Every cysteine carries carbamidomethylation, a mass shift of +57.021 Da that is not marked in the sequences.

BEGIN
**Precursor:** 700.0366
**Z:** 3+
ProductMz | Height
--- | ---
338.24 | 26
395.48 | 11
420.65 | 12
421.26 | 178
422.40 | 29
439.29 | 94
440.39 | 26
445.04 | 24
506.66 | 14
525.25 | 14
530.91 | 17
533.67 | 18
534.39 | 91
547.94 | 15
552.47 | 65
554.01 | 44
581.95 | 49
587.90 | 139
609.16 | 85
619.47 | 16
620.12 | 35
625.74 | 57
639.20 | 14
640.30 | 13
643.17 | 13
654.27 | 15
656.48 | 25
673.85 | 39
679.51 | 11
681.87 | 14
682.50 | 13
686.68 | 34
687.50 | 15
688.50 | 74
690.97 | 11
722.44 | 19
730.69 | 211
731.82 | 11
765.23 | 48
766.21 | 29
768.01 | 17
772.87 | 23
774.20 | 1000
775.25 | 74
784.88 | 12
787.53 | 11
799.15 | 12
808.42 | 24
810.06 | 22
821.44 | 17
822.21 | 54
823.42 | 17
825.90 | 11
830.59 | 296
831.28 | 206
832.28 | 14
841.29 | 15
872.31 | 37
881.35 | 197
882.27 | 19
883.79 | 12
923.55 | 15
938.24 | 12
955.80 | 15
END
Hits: unassigned

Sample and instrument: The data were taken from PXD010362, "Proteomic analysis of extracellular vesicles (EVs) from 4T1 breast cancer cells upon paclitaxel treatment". The biological material was derived from Mus musculus. Sample details: strain: 4T1; material: extracellular vesicles; treatment: vehicle (cremophor); time: 72 h; medium: EV-depleted medium with 5% FBS. The instrument in this experiment was LTQ Orbitrap Elite. The fragment scans are low resolution (about ±0.5 m/z).